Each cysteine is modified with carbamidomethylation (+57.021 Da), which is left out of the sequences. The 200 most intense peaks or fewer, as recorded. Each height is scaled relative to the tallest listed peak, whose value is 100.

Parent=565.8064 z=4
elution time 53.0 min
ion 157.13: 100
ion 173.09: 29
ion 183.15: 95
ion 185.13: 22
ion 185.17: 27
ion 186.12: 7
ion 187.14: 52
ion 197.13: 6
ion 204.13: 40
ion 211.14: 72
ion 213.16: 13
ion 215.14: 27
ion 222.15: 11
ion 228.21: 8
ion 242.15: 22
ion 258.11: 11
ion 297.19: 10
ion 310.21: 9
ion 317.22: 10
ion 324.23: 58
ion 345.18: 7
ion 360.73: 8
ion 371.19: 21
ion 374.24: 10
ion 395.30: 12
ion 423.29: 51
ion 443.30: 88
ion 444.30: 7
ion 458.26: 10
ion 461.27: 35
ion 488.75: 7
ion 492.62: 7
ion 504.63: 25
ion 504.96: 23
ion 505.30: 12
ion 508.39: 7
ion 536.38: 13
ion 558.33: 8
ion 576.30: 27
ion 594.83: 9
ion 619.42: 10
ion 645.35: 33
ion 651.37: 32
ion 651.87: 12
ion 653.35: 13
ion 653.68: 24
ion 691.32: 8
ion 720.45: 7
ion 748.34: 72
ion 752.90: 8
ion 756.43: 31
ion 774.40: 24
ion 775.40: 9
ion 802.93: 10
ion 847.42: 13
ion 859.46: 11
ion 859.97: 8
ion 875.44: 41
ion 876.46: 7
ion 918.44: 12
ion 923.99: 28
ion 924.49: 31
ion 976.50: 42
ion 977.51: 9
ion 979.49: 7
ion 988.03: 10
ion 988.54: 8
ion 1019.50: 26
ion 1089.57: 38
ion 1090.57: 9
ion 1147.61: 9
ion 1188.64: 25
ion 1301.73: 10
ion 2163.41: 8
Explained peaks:
ion	m/z
y2 +GK	204.13
y3 +L	317.22
y4 +G	374.24
y5 +S	461.27
y6 +D	576.30
y7 +D	691.32
y8 +G	748.34
y9 +V	847.42
y10 +A	918.44
y11 +T	1019.50
y12 +K	1147.61
y16++	802.93
y17++ +L	859.46
y18++ +E	923.99
y19++ +Q	988.03
b2 +AT	173.09
y2-H2O	186.12
y19-NH3++	979.49
TDK internal	345.18
IQE internal	371.19
LTDK internal	458.26
y18++ 13C	924.49
Peptide: ATIQELTDKIKTAVGDDSGLGK, probability 99%
PTMs: none; Formula: C96H166N26O36; Explained intensity: 26%; Bonds covered: 16 of 21; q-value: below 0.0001; Protein: Nonspecific lipid-transfer protein (CCNA_02337, A0A0H3CBU0); Neutral mass: 2259.196 Da
Probably mixed in: AIPILVLTTESDPAKK/3 at m/z 566.00, with b2 185.13, y4 443.30, y5 558.33, y6 645.35, y7 774.40, y8 875.44, y9 976.50, y12 1301.73

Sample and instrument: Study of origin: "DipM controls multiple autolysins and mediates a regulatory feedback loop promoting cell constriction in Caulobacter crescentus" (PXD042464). The biological material was derived from Caulobacter vibrioides. Conditions of this sample: strain: NA1000 derivative; material: cells; extract: anti-FLAG co-immunoprecipitation after formaldehyde crosslinking. The digestion used trypsin. How were the spectra acquired? On Q Exactive Plus, using HCD.